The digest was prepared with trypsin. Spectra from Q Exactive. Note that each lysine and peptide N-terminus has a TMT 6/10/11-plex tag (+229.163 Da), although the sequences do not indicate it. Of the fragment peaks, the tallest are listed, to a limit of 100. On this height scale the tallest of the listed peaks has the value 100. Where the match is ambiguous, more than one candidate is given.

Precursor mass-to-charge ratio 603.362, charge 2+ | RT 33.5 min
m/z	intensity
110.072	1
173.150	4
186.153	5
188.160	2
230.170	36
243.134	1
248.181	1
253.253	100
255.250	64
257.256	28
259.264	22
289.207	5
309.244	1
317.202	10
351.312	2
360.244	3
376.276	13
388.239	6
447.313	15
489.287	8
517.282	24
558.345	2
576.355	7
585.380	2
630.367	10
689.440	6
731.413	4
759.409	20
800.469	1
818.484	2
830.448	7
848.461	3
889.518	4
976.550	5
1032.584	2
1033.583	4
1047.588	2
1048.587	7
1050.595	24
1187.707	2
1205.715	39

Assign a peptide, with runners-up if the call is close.
SAELEAK
Reliability: very high, 99%

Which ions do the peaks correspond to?
y1 at 376.276, y2 at 447.313, y3 at 576.355, y4 at 689.440, y5 at 818.484, y6 at 889.518, b1 at 317.202, b2 at 388.239, b3 at 517.282, b4 at 630.367, b5 at 759.409, b6 at 830.448, y3-H2O at 558.345, y5-H2O at 800.469, a1 at 289.207, a2 at 360.244, a3 at 489.287, a5 at 731.413, precursor at 1205.715, intact tag at 230.170